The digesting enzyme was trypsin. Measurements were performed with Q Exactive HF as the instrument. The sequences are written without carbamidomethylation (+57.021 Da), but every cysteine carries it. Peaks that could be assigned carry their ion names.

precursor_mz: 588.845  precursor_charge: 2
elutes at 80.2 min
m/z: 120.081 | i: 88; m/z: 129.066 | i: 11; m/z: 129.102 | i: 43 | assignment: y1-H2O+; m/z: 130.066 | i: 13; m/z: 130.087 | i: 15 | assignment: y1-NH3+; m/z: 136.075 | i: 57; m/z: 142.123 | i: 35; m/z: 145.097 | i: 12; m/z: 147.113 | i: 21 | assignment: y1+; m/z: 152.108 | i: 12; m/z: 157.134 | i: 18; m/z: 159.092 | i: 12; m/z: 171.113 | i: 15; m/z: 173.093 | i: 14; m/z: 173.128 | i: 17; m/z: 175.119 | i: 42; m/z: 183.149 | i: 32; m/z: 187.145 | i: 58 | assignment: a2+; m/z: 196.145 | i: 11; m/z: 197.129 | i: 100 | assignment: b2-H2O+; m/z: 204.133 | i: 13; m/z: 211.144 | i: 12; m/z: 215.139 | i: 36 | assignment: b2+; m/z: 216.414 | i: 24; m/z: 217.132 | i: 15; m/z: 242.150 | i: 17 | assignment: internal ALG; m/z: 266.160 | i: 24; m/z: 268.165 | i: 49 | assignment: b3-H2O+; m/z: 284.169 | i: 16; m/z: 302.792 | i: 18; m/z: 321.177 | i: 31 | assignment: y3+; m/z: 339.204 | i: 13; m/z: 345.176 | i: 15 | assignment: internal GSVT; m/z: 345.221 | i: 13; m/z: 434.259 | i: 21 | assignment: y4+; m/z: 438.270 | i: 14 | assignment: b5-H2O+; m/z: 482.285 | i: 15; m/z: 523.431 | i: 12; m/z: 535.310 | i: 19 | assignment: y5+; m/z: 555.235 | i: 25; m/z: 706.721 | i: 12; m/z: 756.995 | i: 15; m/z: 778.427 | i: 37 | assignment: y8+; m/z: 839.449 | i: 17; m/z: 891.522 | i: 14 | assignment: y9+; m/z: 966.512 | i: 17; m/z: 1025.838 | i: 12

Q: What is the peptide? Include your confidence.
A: ITALGSVTISSK
Confidence in the match: 0.99

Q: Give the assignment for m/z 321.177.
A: m/z 321.177 corresponds to y3+, i.e. the last 3 residues (SSK), charge 1+.

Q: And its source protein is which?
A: Large ribosomal subunit protein bL9 (rplI, B4F278, Proteus mirabilis), residues 72 to 83.

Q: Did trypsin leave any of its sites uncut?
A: Missed sites: 0.